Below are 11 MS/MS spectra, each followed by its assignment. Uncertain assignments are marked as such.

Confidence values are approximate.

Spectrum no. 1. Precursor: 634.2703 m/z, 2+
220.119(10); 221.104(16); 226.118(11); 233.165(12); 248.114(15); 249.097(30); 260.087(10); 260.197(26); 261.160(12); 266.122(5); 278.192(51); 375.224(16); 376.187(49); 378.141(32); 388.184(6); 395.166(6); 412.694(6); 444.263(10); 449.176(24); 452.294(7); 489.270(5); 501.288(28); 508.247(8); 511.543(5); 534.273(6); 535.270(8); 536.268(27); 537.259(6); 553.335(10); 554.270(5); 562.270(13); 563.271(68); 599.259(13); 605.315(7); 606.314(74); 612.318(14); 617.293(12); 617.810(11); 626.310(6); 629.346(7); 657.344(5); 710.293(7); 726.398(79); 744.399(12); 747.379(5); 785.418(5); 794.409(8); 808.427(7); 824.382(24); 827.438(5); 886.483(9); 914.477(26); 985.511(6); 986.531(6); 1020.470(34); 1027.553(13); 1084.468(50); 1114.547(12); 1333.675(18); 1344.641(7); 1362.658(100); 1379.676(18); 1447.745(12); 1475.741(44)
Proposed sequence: LS[Phospho]DGDM[Oxidation]TSALR[Label:13C(6)] (50%) or anything else (50%)
Labelled peaks: y(5) = 553.34 | y(8)-CH4SO = 808.43 | y(4) = 452.29

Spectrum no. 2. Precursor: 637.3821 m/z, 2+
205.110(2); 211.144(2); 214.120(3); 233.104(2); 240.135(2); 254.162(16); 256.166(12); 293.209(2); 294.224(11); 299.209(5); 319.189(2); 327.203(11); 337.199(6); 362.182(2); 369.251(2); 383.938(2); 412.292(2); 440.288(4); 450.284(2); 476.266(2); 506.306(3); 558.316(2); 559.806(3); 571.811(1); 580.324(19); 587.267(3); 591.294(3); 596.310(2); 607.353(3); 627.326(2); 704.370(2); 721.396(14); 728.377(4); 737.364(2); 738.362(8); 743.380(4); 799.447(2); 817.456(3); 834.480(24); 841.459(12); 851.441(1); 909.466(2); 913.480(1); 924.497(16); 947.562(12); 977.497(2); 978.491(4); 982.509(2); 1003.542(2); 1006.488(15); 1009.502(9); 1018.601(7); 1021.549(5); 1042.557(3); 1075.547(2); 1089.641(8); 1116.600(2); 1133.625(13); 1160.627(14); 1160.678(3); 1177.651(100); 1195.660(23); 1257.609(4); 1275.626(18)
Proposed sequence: IAAAILNTPDLR[Label:13C(6)] (99%)
Protein match: Aspartate aminotransferase, mitochondrial (GOT2, P00505)
Labelled peaks: y(7) = 834.48 | y(6) = 721.40 | b(3) = 256.17 | y(8) = 947.56 | b(4) = 327.20 | y(2) = 294.22 | y(10) = 1089.64 | y(9) = 1018.60 | a(4) = 299.21 | b(5) = 440.29 | y(7)-NH3 = 817.46 | y(5) = 607.35 | y(4) = 506.31 | y(11) = 1160.68 | internal AAA = 214.12 | a(5) = 412.29 | internal AAIL = 369.25 | y(6)-NH3 = 704.37

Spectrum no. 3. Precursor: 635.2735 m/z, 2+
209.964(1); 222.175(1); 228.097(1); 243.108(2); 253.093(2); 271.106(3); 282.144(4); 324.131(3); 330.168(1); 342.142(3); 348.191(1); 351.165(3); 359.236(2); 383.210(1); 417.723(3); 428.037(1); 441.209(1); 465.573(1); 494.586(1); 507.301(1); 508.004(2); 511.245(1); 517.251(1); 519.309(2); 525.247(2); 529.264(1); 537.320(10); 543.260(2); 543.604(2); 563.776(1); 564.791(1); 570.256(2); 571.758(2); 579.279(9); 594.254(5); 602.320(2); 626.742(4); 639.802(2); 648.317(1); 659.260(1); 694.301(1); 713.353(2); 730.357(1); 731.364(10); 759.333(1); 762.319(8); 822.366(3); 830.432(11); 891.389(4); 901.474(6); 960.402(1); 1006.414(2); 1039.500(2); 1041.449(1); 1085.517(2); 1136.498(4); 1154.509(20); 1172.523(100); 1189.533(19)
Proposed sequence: NS[Phospho]SAVEQDHAK[Label:2H(4)] (55%) or NSS[Phospho]AVEQDHAK[Label:2H(4)] (40%)
Localization is not certain.
Protein match: CDKN2A-interacting protein (CDKN2AIP, Q9NXV6)
Labelled peaks (best match): y(7) = 830.43 | y(6) = 731.36 | y(8) = 901.47 | b(4)-H3PO4 = 342.14 | b(3)-H3PO4 = 271.11 | y(5) = 602.32 | y(3) = 359.24 | b(6)-H3PO4 = 570.26 | y(6)-H2O = 713.35 | y(2) = 222.18 | b(5)-H3PO4 = 441.21 | y(10)-H3PO4^2+ = 529.26

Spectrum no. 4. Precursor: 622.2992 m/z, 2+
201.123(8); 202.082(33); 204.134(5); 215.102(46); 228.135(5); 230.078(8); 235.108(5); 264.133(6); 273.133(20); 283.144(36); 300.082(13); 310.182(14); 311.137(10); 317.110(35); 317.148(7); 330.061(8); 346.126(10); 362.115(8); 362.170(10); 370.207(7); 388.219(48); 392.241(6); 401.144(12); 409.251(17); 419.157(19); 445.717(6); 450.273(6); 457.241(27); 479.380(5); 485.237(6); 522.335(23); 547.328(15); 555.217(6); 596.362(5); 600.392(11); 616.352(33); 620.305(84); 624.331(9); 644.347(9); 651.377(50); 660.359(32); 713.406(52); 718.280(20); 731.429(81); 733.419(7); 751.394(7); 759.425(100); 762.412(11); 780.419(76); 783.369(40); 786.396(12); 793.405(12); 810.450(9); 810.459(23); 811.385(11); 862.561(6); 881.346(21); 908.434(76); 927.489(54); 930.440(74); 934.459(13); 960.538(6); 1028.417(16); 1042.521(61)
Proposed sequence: SNDFEELVER[Label:13C(6)] (99%)
Protein match: Interferon regulatory factor 4 (IRF4, Q15306)
Labelled peaks: y(6) = 780.42 | y(8) = 1042.52 | y(7) = 927.49 | y(5) = 651.38 | b(3) = 317.11 | b(2) = 202.08 | y(4) = 522.34 | y(3) = 409.25 | y(2) = 310.18 | b(3)-NH3 = 300.08 | y(6)-H2O = 762.41

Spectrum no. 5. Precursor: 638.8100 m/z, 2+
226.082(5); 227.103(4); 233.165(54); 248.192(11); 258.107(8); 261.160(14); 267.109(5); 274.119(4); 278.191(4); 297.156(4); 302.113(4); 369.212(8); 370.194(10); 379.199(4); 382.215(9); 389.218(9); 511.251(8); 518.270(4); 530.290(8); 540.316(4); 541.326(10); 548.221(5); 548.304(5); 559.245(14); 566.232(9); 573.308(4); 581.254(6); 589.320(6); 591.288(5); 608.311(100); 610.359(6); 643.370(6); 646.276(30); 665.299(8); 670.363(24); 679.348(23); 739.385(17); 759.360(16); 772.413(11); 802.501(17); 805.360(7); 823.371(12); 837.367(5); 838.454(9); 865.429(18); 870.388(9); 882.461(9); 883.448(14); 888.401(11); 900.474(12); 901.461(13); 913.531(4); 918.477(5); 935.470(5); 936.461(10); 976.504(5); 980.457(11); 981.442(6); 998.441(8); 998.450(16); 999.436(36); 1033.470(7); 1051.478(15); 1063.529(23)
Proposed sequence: FIQELSGSS[Phospho]PK[Label:2H(4)] (85%) or FIQELSGS[Phospho]SPK[Label:2H(4)] (15%)
Localization is not certain.
Protein match: Transcription factor AP-4 (TFAP4, Q01664)
Labelled peaks (best match): a(2) = 233.17 | y(9)-NH3 = 999.44 | y(6) = 646.28 | y(7) = 759.36 | y(9)-H2O = 998.45 | b(2) = 261.16 | y(5) = 559.25 | y(8) = 888.40 | y(2) = 248.19 | b(3) = 389.22 | y(8)-H2O = 870.39 | y(6)-H3PO4 = 548.30 | y(9)-H3PO4 = 918.48

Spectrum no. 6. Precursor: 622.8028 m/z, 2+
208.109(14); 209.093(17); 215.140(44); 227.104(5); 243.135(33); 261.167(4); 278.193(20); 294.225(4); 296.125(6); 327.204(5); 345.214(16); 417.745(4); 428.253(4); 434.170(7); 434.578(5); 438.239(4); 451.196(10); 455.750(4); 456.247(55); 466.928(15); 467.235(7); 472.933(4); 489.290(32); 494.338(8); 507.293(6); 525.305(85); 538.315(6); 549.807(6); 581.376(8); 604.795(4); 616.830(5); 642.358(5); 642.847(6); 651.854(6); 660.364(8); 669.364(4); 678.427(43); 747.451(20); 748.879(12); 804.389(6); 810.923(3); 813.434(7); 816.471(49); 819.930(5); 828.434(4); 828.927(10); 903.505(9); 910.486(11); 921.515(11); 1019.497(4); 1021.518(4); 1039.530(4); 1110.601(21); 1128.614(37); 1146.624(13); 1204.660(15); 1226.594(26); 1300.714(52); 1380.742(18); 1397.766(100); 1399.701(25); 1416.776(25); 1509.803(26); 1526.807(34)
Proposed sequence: QPSSS[Phospho]PSSIIR[Label:13C(6)] (85%) or anything else (15%)
Protein match: Protein FAM117B (FAM117B, Q6P1L5)
Labelled peaks: y(6) = 678.43 | y(7)-H3PO4 = 747.45 | b(2)-NH3 = 209.09 | b(2)-H2O = 208.11 | y(9)-H3PO4 = 921.52 | y(5) = 581.38 | y(4) = 494.34 | b(3)-NH3 = 296.13 | y(9) = 1019.50 | y(2) = 294.23 | y(8)-H3PO4^2+ = 417.75

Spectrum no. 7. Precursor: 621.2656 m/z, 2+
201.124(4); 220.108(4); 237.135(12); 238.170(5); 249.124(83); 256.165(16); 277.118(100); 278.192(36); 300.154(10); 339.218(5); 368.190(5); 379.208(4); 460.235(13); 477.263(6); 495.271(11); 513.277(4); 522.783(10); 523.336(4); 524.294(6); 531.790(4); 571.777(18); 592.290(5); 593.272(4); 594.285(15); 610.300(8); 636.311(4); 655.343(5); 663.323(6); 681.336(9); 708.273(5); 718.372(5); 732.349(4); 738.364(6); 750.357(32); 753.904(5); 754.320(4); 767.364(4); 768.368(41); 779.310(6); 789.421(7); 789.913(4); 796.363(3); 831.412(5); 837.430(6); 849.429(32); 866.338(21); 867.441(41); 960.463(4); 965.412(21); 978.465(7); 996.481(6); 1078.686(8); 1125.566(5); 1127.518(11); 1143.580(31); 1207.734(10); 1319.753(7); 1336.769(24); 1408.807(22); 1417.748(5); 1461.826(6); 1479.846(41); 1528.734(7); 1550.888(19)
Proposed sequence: FEVSADS[Phospho]STSK[Label:2H(4)] (60%) or FEVSADSS[Phospho]TSK[Label:2H(4)] (35%)
Localization is not certain.
Protein match: Breast cancer type 1 susceptibility protein (BRCA1, P38398)
Labelled peaks (best match): b(2) = 277.12 | a(2) = 249.12 | y(9)-H3PO4 = 867.44 | y(8)-H3PO4 = 768.37 | y(9) = 965.41 | y(8) = 866.34 | y(5)-H3PO4 = 495.27 | y(7)-H3PO4 = 681.34 | y(6)-H3PO4 = 610.30 | y(7) = 779.31 | y(10)-H3PO4 = 996.48 | y(6) = 708.27 | y(3) = 339.22 | y(2) = 238.17

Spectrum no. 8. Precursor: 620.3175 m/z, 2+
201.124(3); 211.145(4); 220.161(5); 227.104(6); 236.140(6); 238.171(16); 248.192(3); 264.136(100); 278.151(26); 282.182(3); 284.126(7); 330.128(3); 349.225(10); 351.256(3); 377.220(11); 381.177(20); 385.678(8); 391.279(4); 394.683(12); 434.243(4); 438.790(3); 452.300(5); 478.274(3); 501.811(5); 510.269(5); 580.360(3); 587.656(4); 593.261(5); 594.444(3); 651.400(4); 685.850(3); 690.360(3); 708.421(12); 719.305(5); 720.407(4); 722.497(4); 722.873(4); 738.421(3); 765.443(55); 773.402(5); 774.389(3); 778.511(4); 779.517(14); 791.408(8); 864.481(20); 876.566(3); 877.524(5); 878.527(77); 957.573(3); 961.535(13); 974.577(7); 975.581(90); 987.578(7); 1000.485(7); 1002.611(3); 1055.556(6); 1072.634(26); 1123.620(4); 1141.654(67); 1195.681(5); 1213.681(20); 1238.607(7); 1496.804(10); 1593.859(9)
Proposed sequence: S[Phospho]PPLGGAQTISK[Label:2H(4)] (99%)
Protein match: Friend leukemia integration 1 transcription factor (FLI1, Q01543)
Labelled peaks: b(3)-H3PO4 = 264.14 | y(10) = 975.58 | y(9) = 878.53 | y(8) = 765.44 | y(11) = 1072.63 | y(2) = 238.17 | y(7) = 708.42 | b(4)-H3PO4 = 377.22 | b(9)-H3PO4 = 791.41 | y(2)-H2O = 220.16 | y(4) = 452.30 | b(5)-H3PO4 = 434.24 | internal PL = 211.15 | y(6) = 651.40 | y(3) = 351.26 | y(5) = 580.36 | y(10)-H2O = 957.57 | b(8)-H3PO4 = 690.36 | internal IS = 201.12

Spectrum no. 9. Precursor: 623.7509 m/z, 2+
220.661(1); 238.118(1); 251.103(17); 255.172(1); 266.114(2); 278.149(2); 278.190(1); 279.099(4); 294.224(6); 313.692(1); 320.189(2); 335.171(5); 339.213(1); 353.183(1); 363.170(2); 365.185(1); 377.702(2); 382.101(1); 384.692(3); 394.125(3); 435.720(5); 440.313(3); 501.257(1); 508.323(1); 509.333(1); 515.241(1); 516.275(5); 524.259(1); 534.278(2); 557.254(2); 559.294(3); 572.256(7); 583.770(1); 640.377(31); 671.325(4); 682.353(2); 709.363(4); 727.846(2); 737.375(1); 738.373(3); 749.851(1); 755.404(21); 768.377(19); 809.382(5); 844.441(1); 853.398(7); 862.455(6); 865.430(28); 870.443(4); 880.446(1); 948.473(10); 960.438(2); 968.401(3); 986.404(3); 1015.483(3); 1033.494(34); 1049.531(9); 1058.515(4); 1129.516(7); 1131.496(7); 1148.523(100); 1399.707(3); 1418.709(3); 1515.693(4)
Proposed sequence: DYDDMS[Phospho]PR[Label:13C(6)]R[Label:13C(6)] (99%)
Protein match: Heterogeneous nuclear ribonucleoprotein K (HNRNPK, P61978)
Labelled peaks: y(8)-H3PO4 = 1033.49 | y(5)-H3PO4 = 640.38 | y(6)-H3PO4 = 755.40 | a(2) = 251.10 | y(7)-H3PO4^2+ = 435.72 | b(2) = 279.10 | y(7)-H3PO4 = 870.44 | y(3) = 440.31 | y(7) = 968.40 | b(3) = 394.13 | y(4)-H3PO4^2+ = 255.17 | y(4)-H3PO4 = 509.33

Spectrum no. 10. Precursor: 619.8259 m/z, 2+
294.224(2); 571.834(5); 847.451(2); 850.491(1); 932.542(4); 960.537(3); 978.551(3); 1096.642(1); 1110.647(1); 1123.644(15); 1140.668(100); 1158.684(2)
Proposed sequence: R[Label:13C(6)]QWTSLS[Phospho]LR[Label:13C(6)] (35%) or R[Label:13C(6)]QWTS[Phospho]LSLR[Label:13C(6)] (30%) or R[Label:13C(6)]QWT[Phospho]SLSLR[Label:13C(6)] (25%)
Localization is not certain.
Protein match: LIM domain and actin-binding protein 1 (LIMA1, Q9UHB6)
Labelled peaks (best match): y(8)-H3PO4 = 978.55 | b(8)-H3PO4 = 960.54 | b(7)-H3PO4 = 847.45 | y(2) = 294.22 | y(7)-H3PO4 = 850.49

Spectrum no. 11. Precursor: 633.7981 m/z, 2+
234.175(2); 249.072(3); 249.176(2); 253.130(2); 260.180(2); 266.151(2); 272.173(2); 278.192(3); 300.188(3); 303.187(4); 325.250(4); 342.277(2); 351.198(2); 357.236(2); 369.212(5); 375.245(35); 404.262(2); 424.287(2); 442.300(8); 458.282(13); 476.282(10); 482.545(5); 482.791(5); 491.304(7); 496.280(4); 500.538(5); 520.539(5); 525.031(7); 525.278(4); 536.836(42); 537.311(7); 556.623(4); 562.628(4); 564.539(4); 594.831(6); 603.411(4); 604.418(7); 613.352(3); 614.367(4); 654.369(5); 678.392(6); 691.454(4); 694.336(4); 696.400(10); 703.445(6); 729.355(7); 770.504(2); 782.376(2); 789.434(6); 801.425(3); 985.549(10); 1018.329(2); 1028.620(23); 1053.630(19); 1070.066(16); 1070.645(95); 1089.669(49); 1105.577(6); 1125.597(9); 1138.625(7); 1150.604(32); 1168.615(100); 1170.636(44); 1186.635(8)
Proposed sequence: NS[Phospho]PVTK[Label:2H(4)]T[Phospho]PPR[Label:13C(6)] (60%) or anything else (40%)
Labelled peaks: y(3) = 375.25 | y(4)-H3PO4 = 458.28 | y(8) = 985.55 | y(6) = 789.43 | y(6)-H3PO4 = 691.45 | y(2) = 278.19 | b(6)-H3PO4 = 613.35 | y(2)-H2O = 260.18 | y(3)-H2O = 357.24

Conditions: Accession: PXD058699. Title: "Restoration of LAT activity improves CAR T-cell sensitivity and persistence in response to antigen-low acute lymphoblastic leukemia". Sample: Homo sapiens. Digestion protease: trypsin. Measurements were performed with Q Exactive HF-X as the instrument. Fragments with a clear isotope pattern were recalculated as singly charged ions.